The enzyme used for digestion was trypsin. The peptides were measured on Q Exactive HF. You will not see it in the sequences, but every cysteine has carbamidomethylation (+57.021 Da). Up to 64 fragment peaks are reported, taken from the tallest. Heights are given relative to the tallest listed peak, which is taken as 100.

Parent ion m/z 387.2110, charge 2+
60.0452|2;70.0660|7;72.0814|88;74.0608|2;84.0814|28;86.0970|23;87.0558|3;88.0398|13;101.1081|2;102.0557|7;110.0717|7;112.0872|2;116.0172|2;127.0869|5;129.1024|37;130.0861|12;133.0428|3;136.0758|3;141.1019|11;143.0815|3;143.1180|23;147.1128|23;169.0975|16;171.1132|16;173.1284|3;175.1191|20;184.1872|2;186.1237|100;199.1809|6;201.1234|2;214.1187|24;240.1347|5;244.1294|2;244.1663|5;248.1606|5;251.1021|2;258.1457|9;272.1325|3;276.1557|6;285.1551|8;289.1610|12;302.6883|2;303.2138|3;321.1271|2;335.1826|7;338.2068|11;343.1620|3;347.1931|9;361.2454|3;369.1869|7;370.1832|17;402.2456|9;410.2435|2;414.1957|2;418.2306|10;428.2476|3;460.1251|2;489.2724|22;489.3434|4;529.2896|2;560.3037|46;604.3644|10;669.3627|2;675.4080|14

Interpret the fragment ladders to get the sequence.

For the precursor at m/z 387.2110 in charge state 2+, the neutral mass is 772.407 Da.

Reading from the C-terminal end, the y series starts at water plus a proton (19.018):
y1 147.1128: +128.0950 = K
y2 276.1557: +129.0429 = E
y3 347.1931: +71.0374 = A
y4 418.2306: +71.0375 = A
y5 489.2724: +71.0418 = A
y6 560.3037: +71.0313 = A
What remains between the final y ion and the whole peptide (MH+)? 213.11 = a mass that would fit G + R, or N + V

b ladder as read from the N-terminus, with a proton (1.007) as the base:
b2 214.1187: +213.1114 = a mass that would fit G + R, or N + V
b3 285.1551: +71.0364 = A

These steps get as far as [213.1114 Da]AAAAEK, leaving the gaps open.

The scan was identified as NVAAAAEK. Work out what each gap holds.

NV weighs 213.111, for the gap of 213.1114.
Peptide mass: 772.408 Da (calculated).

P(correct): 99%
Peaks accounted for:
- y1 +K, 147.1128
- y2 +E, 276.1557
- y3 +A, 347.1931
- y4 +A, 418.2306
- y5 +A, 489.2724
- y6 +A, 560.3037
- b2 +NV, 214.1187
- b3 +A, 285.1551
- y1-H2O, 129.1024
- y1-NH3, 130.0861
- y2-H2O, 258.1457
- a1, 87.0558
- a2, 186.1237
- internal-AA, 143.0815
- internal-AAAE, 343.1620
- imm V, 72.0814
- imm K-NH3, 84.0814
- imm K, 101.1081
- imm E, 102.0557
Probably mixed in: VADKLTK, 2+, precursor 387.74. Ions: b2 171.1132, y2 248.1606, y3 361.2454, y4 489.3434, y5 604.3644, y6 675.4080